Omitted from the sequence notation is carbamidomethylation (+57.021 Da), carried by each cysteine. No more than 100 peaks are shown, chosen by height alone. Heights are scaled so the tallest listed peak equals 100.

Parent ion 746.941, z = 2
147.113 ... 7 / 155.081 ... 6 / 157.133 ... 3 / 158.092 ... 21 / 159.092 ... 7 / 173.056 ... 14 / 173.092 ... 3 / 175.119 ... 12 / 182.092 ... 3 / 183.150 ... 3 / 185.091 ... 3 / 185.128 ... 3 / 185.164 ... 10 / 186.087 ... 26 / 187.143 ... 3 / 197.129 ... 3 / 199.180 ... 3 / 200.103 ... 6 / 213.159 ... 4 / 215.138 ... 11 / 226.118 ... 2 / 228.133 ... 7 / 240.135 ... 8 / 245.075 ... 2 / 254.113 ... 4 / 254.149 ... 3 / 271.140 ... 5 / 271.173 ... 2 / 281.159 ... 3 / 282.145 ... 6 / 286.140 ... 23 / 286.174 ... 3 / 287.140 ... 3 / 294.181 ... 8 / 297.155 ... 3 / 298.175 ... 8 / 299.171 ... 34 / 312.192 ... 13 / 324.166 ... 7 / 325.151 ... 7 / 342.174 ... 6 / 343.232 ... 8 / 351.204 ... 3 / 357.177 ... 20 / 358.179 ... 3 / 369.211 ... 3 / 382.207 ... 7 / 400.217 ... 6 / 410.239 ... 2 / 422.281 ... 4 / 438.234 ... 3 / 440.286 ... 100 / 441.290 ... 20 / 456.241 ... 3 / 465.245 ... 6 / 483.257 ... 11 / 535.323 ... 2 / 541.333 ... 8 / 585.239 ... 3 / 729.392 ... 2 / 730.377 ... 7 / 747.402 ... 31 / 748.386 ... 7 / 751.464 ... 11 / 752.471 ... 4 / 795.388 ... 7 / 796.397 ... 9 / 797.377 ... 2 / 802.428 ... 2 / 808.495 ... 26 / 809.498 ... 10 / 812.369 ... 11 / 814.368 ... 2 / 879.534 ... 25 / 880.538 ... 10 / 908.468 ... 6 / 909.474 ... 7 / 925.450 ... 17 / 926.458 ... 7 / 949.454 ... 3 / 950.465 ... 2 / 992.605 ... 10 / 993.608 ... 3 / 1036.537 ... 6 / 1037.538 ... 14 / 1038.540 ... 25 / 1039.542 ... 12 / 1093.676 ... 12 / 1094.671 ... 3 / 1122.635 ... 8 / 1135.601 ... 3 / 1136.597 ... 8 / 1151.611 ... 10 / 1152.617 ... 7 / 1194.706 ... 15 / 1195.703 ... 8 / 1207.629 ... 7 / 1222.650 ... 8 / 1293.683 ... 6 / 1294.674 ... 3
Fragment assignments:
| m/z | ion |
|---|---|
| 147.113 | y1 +K |
| 343.232 | y3 +PV |
| 440.286 | y4 +P |
| 541.333 | y5 +T |
| 751.464 | y7 +PL |
| 808.495 | y8 +G |
| 879.534 | y9 +A |
| 992.605 | y10 +L |
| 1093.676 | y11 +T |
| 1194.706 | y12 +T |
| 186.087 | b2 +NA |
| 299.171 | b3 +L |
| 400.217 | b4 +T |
| 281.159 | b3-H2O |
| 282.145 | b3-NH3 |
| 382.207 | b4-H2O |
| 483.257 | b5-H2O |
| 158.092 | a2 |
| 271.173 | a3 |
| 155.081 | internal GP |
| 157.133 | internal AL-CO |
| 185.128 | internal AL |
| 187.143 | internal LT-CO |
| 197.129 | internal PV |
| 215.138 | internal LT |
| 226.118 | internal AGP |
| 286.174 | internal ALT |
| 294.181 | internal PPV |
| 312.192 | internal PLT |
| 369.211 | internal GPLT |
| 441.290 | y4 13C |
| 752.471 | y7 13C |
| 809.498 | y8 13C |
| 880.538 | y9 13C |
| 993.608 | y10 13C |
| 1094.671 | y11 13C |
| 1195.703 | y12 13C |
Best match: NALTTLAGPLTPPVK - 99%
PTMs: none
Chemical formula: C68H117N17O20
Monoisotopic mass: 1491.8661 Da
Explained intensity: 50%
Bond coverage: 11 of 14
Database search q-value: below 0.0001
Source protein: Negative elongation factor A (NELFA, Q9H3P2)
Taxon: Homo sapiens
Neutral mass: 1491.867 Da
Residues whose order the peaks leave open: N1-A2, P9-L10, P13-V14

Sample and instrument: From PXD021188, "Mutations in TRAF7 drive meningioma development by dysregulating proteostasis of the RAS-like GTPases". Biological source: Homo sapiens. Sample details: material: primary meningeal cells; extract: tryptic digest, total proteome. The sample was digested using trypsin. Mass spectrometer used: Q Exactive HF.